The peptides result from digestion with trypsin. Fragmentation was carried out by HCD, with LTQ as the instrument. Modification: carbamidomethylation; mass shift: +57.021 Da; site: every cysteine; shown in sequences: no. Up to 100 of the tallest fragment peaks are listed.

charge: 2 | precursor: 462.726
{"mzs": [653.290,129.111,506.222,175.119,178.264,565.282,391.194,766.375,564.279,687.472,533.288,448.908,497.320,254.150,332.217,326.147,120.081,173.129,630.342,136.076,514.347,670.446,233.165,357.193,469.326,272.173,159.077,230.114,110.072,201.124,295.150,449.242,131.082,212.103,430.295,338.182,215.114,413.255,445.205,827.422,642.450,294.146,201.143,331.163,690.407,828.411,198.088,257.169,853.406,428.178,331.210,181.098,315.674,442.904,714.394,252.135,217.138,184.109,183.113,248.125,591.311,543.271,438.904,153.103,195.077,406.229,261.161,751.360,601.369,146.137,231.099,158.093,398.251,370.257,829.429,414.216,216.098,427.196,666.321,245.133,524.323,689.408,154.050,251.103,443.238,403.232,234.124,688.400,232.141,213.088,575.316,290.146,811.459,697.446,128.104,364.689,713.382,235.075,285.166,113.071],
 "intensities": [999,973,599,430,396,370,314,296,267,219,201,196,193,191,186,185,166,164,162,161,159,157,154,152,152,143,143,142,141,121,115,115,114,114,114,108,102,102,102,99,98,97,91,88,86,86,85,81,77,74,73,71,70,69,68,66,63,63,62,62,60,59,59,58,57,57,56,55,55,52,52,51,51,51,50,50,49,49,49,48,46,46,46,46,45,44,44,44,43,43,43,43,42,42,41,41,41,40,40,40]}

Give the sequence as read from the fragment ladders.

The neutral mass of the precursor (m/z 462.726, 2+) is 923.437 Da.

The y-ion series, read from the C-terminus, with a start of 19.018 (water plus a proton):
y1 175.119: +156.101 = R
y2 290.146: +115.027 = D
y3 391.194: +101.048 = T
y4 506.222: +115.028 = a mass that would fit D
y5 653.290: +147.068 = F
y6 766.375: +113.085 = L/I
y7 853.406: +87.031 = S
What is left from the last y ion to MH+: 71.04 = A

So far the sequence reads ASLF[115.028]TDR, with masses in place of the unread parts. L stands for leucine or isoleucine, which have the same mass.

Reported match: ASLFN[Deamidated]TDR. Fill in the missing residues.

- N[Deamidated]: calculated 115.027, observed 115.028
Its calculated mass is 923.435 Da, and the precursor gives 923.437.

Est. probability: 0.99
Ions assigned: 120.081 = Imm-F | 131.082 = a2 | 158.093 = y1-NH3 | 159.077 = b2 | 175.119 = y1 | 254.150 = b3-H2O | 290.146 = y2 | 391.194 = y3 | 506.222 = y4 | 653.290 = y5 | 766.375 = y6 | 853.406 = y7